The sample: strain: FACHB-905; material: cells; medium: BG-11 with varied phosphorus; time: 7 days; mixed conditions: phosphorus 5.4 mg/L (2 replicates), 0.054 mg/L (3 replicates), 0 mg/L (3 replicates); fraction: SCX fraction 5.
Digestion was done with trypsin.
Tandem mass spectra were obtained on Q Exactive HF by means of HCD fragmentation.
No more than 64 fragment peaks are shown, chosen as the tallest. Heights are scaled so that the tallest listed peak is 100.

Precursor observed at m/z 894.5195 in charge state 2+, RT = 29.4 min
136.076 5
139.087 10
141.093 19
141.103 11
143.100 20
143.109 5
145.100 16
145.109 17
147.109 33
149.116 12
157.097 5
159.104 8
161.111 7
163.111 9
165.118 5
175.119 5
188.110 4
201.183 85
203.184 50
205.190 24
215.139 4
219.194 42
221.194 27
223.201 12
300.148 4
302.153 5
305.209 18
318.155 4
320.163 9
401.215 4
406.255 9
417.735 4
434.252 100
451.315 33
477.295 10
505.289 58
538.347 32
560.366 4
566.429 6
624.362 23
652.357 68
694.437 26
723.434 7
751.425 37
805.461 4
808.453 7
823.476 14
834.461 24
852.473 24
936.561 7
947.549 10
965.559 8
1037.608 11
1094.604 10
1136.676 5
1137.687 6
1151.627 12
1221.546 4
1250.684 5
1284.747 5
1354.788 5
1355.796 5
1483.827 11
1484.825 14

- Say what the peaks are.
  y1 +K[iTRAQ8plex] 451.315 | y2 +S 538.347 | y4 +GV 694.437 | y5 +E 823.476 | y6 +I 936.561 | y7 +T 1037.608 | y8 +V 1136.676 | y10 +AF 1354.788 | b1 +[iTRAQ8plex]-E 434.252 | b2 +A 505.289 | b3 +F 652.357 | b4 +V 751.425 | b5 +T 852.473 | b6 +I 965.559 | b7 +E 1094.604 | b8 +G 1151.627 | b9 +V 1250.684 | y5-18 805.461 | b5-18 834.461 | b6-18 947.549 | a1 406.255 | a2 477.295 | a3 624.362 | a4 723.434 | int(GV) 157.097 | int(TI) 215.139 | tag ion 305.209 | y8 13C 1137.687 | y10 13C 1355.796

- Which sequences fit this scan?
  {"[iTRAQ8plex]-EAFVTIEGVSK[iTRAQ8plex]": "99%"}

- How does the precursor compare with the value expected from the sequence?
  Theoretical m/z = 894.5218, thus error = -2.6 ppm.